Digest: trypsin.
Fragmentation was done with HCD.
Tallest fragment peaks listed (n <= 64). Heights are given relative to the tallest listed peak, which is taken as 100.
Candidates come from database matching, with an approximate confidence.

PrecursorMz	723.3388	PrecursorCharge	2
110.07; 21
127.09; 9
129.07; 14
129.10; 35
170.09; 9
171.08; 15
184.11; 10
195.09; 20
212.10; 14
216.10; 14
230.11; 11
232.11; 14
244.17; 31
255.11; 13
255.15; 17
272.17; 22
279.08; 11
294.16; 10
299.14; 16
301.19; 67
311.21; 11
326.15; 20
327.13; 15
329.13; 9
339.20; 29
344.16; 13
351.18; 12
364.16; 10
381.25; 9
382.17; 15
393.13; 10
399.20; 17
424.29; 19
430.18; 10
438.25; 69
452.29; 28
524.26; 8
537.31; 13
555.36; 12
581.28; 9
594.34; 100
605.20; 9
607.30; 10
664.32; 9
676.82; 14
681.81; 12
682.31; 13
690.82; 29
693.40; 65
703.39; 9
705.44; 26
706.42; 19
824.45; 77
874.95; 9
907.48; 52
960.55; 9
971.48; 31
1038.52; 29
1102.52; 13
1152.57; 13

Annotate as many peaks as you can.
[(244.17, "y2 +PK"), (301.19, "y3 +G"), (438.25, "y4 +H"), (537.31, "y5 +V"), (594.34, "y6 +G"), (693.40, "y7 +V"), (824.45, "y8 +M"), (971.48, "y9 +M(+15.99)"), (1102.52, "y10 +M"), (129.07, "b2 +AG"), (230.11, "b3 +T"), (344.16, "b4 +N"), (129.10, "y1-H2O"), (907.48, "y9-CH4SO"), (1038.52, "y10-CH4SO"), (1152.57, "y11-CH4SO"), (212.10, "b3-H2O"), (326.15, "b4-H2O"), (327.13, "b4-NH3"), (605.20, "b6-NH3"), (195.09, "internal HG"), (216.10, "internal TN"), (279.08, "internal MM(+15.99)"), (294.16, "internal GVH"), (351.18, "internal GVHG"), (393.13, "internal NMM(+15.99)"), (110.07, "imm(H)")]

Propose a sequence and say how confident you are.
AGTNMM(+15.99)MVGVHGPK
Chance of being right: 0.98